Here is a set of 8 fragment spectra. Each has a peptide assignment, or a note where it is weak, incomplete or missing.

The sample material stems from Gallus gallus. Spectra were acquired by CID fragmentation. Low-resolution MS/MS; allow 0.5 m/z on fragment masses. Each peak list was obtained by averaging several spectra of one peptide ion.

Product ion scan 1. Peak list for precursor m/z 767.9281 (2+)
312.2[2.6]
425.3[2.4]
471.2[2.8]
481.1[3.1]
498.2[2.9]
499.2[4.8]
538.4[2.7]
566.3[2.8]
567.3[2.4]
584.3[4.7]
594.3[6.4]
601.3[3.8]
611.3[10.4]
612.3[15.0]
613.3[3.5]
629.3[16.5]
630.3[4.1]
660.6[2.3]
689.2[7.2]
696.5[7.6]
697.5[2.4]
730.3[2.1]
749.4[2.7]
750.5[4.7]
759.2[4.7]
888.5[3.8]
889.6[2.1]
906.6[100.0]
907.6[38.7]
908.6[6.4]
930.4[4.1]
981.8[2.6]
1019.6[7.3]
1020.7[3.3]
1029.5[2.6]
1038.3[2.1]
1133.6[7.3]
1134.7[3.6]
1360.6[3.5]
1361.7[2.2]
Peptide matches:
- SAGWNIPIGTLLHR	fairly high, 90%
- SAGWNIPIGTLIHR	very low, 10%
Share of listed intensity explained: 80%
Peak annotations for the first candidate:
312.2[2.6] y2
425.3[2.4] y3
471.2[2.8] unknown
481.1[3.1] unknown
498.2[2.9] b5-H2O
499.2[4.8] b5-NH3
538.4[2.7] y4
566.3[2.8] unknown
567.3[2.4] unknown
584.3[4.7] unknown
594.3[6.4] unknown
601.3[3.8] a6
611.3[10.4] b6-H2O
612.3[15.0] b6-NH3
613.3[3.5] b6-NH3 isotope
629.3[16.5] b6
630.3[4.1] b6 isotope
660.6[2.3] y11²⁺
689.2[7.2] unknown
696.5[7.6] y6
697.5[2.4] y6 isotope
730.3[2.1] unknown
749.4[2.7] unknown
750.5[4.7] unknown
759.2[4.7] unknown
888.5[3.8] y8-H2O
889.6[2.1] unknown
906.6[100.0] y8
907.6[38.7] y8 isotope
908.6[6.4] unknown
930.4[4.1] unknown
981.8[2.6] unknown
1019.6[7.3] y9
1020.7[3.3] y9 isotope
1029.5[2.6] unknown
1038.3[2.1] unknown
1133.6[7.3] y10
1134.7[3.6] y10 isotope
1360.6[3.5] b13
1361.7[2.2] b13 isotope

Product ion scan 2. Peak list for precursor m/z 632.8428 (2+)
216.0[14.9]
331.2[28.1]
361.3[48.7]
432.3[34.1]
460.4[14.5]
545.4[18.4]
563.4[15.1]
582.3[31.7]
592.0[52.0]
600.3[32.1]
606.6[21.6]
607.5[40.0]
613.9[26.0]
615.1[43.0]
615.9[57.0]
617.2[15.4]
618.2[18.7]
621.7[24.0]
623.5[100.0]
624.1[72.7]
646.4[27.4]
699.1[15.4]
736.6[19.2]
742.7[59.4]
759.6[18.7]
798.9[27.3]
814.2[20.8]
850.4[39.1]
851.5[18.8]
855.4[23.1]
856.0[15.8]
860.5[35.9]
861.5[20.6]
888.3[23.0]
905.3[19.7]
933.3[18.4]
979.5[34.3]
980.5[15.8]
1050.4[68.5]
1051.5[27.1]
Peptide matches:
- TIAENEFVTLK	high, 99%
Share of listed intensity explained: 36%
Peak annotations:
216.0[14.9] unknown
331.2[28.1] unknown
361.3[48.7] y3
432.3[34.1] unknown
460.4[14.5] y4
545.4[18.4] unknown
563.4[15.1] unknown
582.3[31.7] y10²⁺
592.0[52.0] unknown
600.3[32.1] unknown
606.6[21.6] unknown
607.5[40.0] y5
613.9[26.0] unknown
615.1[43.0] unknown
615.9[57.0] unknown
617.2[15.4] unknown
618.2[18.7] unknown
621.7[24.0] unknown
623.5[100.0] precursor-H2O²⁺
624.1[72.7] unknown
646.4[27.4] unknown
699.1[15.4] unknown
736.6[19.2] y6
742.7[59.4] unknown
759.6[18.7] unknown
798.9[27.3] unknown
814.2[20.8] unknown
850.4[39.1] y7
851.5[18.8] y7 isotope
855.4[23.1] unknown
856.0[15.8] unknown
860.5[35.9] unknown
861.5[20.6] unknown
888.3[23.0] unknown
905.3[19.7] unknown
933.3[18.4] unknown
979.5[34.3] y8
980.5[15.8] y8 isotope
1050.4[68.5] y9
1051.5[27.1] y9 isotope

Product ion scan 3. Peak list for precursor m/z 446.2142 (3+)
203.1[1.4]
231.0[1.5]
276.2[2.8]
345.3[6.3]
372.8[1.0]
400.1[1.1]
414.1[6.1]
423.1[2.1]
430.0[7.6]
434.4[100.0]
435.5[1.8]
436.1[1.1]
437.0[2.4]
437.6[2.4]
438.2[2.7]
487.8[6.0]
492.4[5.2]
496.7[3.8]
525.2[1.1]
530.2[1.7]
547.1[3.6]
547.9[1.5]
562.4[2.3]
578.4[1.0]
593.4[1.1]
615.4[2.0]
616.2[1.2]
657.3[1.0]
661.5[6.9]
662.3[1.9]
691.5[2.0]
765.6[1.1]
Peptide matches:
- HPDGSYSTFGIR	fairly high, 90%
Share of listed intensity explained: 13%
Peak annotations:
203.1[1.4] unknown
231.0[1.5] unknown
276.2[2.8] unknown
345.3[6.3] y3
372.8[1.0] unknown
400.1[1.1] unknown
414.1[6.1] unknown
423.1[2.1] b8²⁺
430.0[7.6] unknown
434.4[100.0] unknown
435.5[1.8] unknown
436.1[1.1] unknown
437.0[2.4] unknown
437.6[2.4] unknown
438.2[2.7] unknown
487.8[6.0] b9-H2O²⁺
492.4[5.2] y4
496.7[3.8] b9²⁺
525.2[1.1] unknown
530.2[1.7] unknown
547.1[3.6] unknown
547.9[1.5] unknown
562.4[2.3] unknown
578.4[1.0] unknown
593.4[1.1] unknown
615.4[2.0] unknown
616.2[1.2] unknown
657.3[1.0] unknown
661.5[6.9] unknown
662.3[1.9] unknown
691.5[2.0] unknown
765.6[1.1] unknown

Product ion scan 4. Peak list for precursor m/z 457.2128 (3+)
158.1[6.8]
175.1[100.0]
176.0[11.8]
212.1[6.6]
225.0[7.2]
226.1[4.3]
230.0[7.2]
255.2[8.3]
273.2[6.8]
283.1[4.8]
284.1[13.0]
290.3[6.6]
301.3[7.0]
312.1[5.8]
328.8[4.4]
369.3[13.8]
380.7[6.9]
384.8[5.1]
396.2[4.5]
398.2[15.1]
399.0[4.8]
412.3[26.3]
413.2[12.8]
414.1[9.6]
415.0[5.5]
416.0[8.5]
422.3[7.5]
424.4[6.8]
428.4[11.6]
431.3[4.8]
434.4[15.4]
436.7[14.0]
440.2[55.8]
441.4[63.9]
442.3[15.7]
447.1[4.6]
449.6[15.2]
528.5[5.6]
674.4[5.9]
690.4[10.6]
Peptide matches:
- SPTMAGGLFAM(+15.99)DR	fairly high, 95%
Share of listed intensity explained: 33%
Peak annotations:
158.1[6.8] y1-NH3
175.1[100.0] y1
176.0[11.8] unknown
212.1[6.6] unknown
225.0[7.2] unknown
226.1[4.3] unknown
230.0[7.2] unknown
255.2[8.3] unknown
273.2[6.8] unknown
283.1[4.8] unknown
284.1[13.0] unknown
290.3[6.6] y2
301.3[7.0] unknown
312.1[5.8] unknown
328.8[4.4] unknown
369.3[13.8] unknown
380.7[6.9] unknown
384.8[5.1] y6²⁺
396.2[4.5] unknown
398.2[15.1] unknown
399.0[4.8] unknown
412.3[26.3] unknown
413.2[12.8] unknown
414.1[9.6] unknown
415.0[5.5] unknown
416.0[8.5] unknown
422.3[7.5] unknown
424.4[6.8] unknown
428.4[11.6] unknown
431.3[4.8] unknown
434.4[15.4] unknown
436.7[14.0] unknown
440.2[55.8] unknown
441.4[63.9] y8²⁺
442.3[15.7] unknown
447.1[4.6] unknown
449.6[15.2] unknown
528.5[5.6] unknown
674.4[5.9] unknown
690.4[10.6] unknown

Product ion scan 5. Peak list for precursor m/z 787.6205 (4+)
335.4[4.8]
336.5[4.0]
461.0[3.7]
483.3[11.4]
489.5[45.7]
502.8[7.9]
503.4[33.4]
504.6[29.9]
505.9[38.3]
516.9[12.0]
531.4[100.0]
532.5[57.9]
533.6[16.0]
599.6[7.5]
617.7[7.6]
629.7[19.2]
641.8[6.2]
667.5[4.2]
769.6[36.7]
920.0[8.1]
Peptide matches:
- SPQGLSDTGYSSDGISSSLGEIPSHIPSDEK	low, 60%
Peak annotations:
335.4[4.8] unknown
336.5[4.0] unknown
461.0[3.7] unknown
483.3[11.4] b5
489.5[45.7] unknown
502.8[7.9] unknown
503.4[33.4] unknown
504.6[29.9] unknown
505.9[38.3] unknown
516.9[12.0] unknown
531.4[100.0] unknown
532.5[57.9] unknown
533.6[16.0] unknown
599.6[7.5] y17³⁺
617.7[7.6] unknown
629.7[19.2] unknown
641.8[6.2] unknown
667.5[4.2] b7-H2O
769.6[36.7] unknown
920.0[8.1] unknown

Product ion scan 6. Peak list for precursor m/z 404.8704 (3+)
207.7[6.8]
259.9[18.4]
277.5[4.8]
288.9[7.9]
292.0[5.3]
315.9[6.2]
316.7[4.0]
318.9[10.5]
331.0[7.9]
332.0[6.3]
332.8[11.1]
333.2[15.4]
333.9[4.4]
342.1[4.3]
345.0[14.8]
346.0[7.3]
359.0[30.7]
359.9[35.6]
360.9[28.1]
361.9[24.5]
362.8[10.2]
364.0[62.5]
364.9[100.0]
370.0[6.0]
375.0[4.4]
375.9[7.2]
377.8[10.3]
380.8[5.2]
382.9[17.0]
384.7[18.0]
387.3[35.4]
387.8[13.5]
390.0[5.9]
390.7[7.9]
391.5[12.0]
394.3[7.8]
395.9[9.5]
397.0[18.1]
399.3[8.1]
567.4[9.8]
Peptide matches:
- Q(-17.03)SGSAAPLASANR	fairly high, 90%
Share of listed intensity explained: 25%
Peak annotations:
207.7[6.8] unknown
259.9[18.4] y5²⁺
277.5[4.8] unknown
288.9[7.9] unknown
292.0[5.3] unknown
315.9[6.2] unknown
316.7[4.0] unknown
318.9[10.5] unknown
331.0[7.9] unknown
332.0[6.3] unknown
332.8[11.1] unknown
333.2[15.4] unknown
333.9[4.4] unknown
342.1[4.3] unknown
345.0[14.8] unknown
346.0[7.3] unknown
359.0[30.7] unknown
359.9[35.6] y3
360.9[28.1] unknown
361.9[24.5] unknown
362.8[10.2] unknown
364.0[62.5] unknown
364.9[100.0] y7²⁺
370.0[6.0] unknown
375.0[4.4] unknown
375.9[7.2] unknown
377.8[10.3] unknown
380.8[5.2] unknown
382.9[17.0] unknown
384.7[18.0] unknown
387.3[35.4] unknown
387.8[13.5] unknown
390.0[5.9] unknown
390.7[7.9] unknown
391.5[12.0] unknown
394.3[7.8] unknown
395.9[9.5] unknown
397.0[18.1] unknown
399.3[8.1] unknown
567.4[9.8] unknown

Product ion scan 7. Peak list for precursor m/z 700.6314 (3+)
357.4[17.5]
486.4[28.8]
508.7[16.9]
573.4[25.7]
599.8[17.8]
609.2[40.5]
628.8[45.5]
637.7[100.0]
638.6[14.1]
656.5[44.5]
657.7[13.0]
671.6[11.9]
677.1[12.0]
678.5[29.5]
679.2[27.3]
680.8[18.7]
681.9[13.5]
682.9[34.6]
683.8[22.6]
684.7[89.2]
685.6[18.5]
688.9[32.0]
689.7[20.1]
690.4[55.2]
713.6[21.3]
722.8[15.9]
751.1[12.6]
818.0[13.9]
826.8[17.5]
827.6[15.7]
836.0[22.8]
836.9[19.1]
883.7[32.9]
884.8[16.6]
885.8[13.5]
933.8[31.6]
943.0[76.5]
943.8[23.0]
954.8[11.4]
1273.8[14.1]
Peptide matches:
- YSGGSGSSSGGSSSGLQGC(+57.02)QHR	fairly high, 90%
Share of listed intensity explained: 23%
Peak annotations:
357.4[17.5] unknown
486.4[28.8] b12²⁺
508.7[16.9] unknown
573.4[25.7] b14²⁺
599.8[17.8] y11-H2O²⁺
609.2[40.5] y11²⁺
628.8[45.5] unknown
637.7[100.0] y12²⁺
638.6[14.1] unknown
656.5[44.5] unknown
657.7[13.0] unknown
671.6[11.9] unknown
677.1[12.0] unknown
678.5[29.5] unknown
679.2[27.3] unknown
680.8[18.7] unknown
681.9[13.5] unknown
682.9[34.6] unknown
683.8[22.6] unknown
684.7[89.2] unknown
685.6[18.5] unknown
688.9[32.0] unknown
689.7[20.1] unknown
690.4[55.2] unknown
713.6[21.3] unknown
722.8[15.9] b17²⁺
751.1[12.6] b18²⁺
818.0[13.9] unknown
826.8[17.5] unknown
827.6[15.7] unknown
836.0[22.8] unknown
836.9[19.1] unknown
883.7[32.9] unknown
884.8[16.6] unknown
885.8[13.5] unknown
933.8[31.6] unknown
943.0[76.5] unknown
943.8[23.0] unknown
954.8[11.4] unknown
1273.8[14.1] y12

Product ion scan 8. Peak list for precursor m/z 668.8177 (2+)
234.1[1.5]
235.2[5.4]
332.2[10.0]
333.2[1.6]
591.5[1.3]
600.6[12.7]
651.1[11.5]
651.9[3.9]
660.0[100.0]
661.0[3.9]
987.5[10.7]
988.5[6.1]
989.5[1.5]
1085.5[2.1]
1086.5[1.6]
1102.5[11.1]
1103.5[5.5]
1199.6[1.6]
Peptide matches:
- HPDGSYSTFGIR	fairly high, 90%
Share of listed intensity explained: 87%
Peak annotations:
234.1[1.5] unknown
235.2[5.4] b2
332.2[10.0] b3-H2O
333.2[1.6] unknown
591.5[1.3] unknown
600.6[12.7] y11²⁺
651.1[11.5] unknown
651.9[3.9] unknown
660.0[100.0] precursor-H2O²⁺
661.0[3.9] unknown
987.5[10.7] y9
988.5[6.1] y9 isotope
989.5[1.5] unknown
1085.5[2.1] y10-NH3
1086.5[1.6] y10-NH3 isotope
1102.5[11.1] y10
1103.5[5.5] y10 isotope
1199.6[1.6] y11